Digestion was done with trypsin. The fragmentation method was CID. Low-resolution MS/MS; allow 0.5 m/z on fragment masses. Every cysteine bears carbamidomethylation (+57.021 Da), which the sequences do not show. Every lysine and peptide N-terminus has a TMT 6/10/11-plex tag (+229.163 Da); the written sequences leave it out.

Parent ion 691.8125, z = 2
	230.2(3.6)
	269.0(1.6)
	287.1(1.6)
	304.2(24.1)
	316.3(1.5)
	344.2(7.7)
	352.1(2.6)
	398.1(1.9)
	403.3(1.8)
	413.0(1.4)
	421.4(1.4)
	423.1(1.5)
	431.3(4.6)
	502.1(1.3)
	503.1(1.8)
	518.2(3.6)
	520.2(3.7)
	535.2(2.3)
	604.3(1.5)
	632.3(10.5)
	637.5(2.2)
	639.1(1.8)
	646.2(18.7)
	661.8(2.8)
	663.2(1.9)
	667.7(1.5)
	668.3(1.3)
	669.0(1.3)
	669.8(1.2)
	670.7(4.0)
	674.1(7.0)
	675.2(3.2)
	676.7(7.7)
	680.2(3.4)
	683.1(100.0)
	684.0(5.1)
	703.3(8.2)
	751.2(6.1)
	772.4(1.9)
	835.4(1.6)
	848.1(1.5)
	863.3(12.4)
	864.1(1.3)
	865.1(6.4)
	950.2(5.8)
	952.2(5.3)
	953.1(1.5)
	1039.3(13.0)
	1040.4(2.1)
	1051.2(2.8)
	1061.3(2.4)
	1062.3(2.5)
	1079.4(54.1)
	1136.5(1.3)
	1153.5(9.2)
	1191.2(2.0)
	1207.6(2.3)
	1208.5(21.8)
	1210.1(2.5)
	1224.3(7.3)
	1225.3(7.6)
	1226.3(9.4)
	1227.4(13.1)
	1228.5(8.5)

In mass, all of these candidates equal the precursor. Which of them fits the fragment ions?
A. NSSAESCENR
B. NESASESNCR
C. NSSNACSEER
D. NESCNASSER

NSSNACSEER, candidate C.

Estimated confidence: firm, 99%
Peak labels:
304.2,y2
344.2,b1
431.3,b2
518.2,b3
520.2,y4
632.3,b4
680.2,y5
683.1,parent-H2O²⁺
703.3,b5
751.2,y6
863.3,b6
864.1,b6 13C
865.1,y7
950.2,b7
952.2,y8
953.1,y8 13C
1039.3,y9
1040.4,y9 13C
1061.3,b8-H2O
1062.3,b8-NH3
1079.4,b8
1208.5,b9